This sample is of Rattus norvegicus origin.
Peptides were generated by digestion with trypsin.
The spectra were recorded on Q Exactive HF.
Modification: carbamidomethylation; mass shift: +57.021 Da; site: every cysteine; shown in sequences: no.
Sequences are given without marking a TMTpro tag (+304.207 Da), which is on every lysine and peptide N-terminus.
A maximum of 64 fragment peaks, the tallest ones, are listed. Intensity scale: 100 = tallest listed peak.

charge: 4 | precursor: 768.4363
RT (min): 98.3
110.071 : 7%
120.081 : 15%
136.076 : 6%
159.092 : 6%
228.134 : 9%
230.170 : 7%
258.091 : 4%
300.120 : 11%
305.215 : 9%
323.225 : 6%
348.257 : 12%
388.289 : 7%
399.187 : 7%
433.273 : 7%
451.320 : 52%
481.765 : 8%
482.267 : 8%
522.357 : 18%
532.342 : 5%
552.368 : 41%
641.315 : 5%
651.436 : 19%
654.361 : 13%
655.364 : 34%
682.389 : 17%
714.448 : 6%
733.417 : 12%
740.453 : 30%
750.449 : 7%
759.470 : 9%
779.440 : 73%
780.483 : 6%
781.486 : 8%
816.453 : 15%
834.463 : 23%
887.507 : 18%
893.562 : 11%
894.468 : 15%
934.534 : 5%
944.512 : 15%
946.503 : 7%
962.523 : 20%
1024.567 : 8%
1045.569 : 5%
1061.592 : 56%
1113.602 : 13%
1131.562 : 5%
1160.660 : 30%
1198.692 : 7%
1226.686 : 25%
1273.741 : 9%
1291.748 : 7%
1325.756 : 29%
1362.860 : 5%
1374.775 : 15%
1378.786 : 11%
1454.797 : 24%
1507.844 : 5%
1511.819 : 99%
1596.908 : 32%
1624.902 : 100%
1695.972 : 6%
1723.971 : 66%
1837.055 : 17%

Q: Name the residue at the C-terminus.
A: It is lysine (K).

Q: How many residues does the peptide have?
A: 22 residues long.

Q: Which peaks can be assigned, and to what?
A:
- 451.320: y1 +K
- 522.357: y2 +A
- 682.389: y3 +C
- 779.440: y4 +P
- 894.468: y5 +D
- 750.449: b4
- 887.507: b5 +H
- 1113.602: b7 +PE
- 1226.686: b8 +L
- 1325.756: b9 +V
- 1454.797: b10 +E
- 1511.819: b11 +G
- 1624.902: b12 +L
- 1723.971: b13 +V
- 1837.055: b14 +L
- 733.417: b4-NH3
- 1198.692: a8
- 1596.908: a12
- 1695.972: a13
- 228.134: int. LN
- 258.091: int. PC
- 110.071: Imm-H
- 120.081: Imm-F
- 305.215: tag ion

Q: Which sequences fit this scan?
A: {"FALNHPELVEGLVLINIDPCAK": "99%"}

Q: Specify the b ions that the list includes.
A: b4, b5, b7, b8, b9, b10, b11, b12, b13 and b14.